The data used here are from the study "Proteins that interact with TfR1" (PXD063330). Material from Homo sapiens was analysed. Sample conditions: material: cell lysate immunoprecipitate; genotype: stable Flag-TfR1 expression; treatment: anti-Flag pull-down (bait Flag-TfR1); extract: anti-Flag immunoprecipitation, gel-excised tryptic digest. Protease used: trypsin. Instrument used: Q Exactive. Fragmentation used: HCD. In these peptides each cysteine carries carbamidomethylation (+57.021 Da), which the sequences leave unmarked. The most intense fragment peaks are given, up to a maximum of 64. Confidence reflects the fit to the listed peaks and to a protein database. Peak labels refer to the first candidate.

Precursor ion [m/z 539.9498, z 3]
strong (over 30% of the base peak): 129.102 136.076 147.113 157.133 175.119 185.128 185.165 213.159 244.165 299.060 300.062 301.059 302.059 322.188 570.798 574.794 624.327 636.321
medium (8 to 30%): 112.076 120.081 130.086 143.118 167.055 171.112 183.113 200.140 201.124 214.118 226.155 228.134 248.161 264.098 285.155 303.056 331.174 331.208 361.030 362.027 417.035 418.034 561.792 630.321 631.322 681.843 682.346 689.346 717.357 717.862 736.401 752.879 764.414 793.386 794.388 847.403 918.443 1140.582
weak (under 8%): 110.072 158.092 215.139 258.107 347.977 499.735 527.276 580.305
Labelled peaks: 175.12 y1 +R, 322.19 y2 +F, 574.79 y10(2+), 624.33 y11(2+) +V, 681.84 y12(2+) +D, 717.36 y13(2+) +A, 752.88 y14(2+) +A, 185.13 b2 +LA, 158.09 y1-NH3, 157.13 a2, 258.11 int. AAD, 120.08 F immonium, 682.35 y12(2+)+i, 717.86 y13(2+)+i
Top hit: LAADVGKSGTE(-18.01)REFR
Match confidence: 30%
Could also be: LAADVGKSGTERE(-18.01)FR (30%); LAADVGKS(-18.01)GTEREFR (25%)
From protein: ADP/ATP translocase 3 (SLC25A6, P12236) | Position in protein: 141-155 | Taxon: Homo sapiens | Precursor neutral mass: 1616.828 Da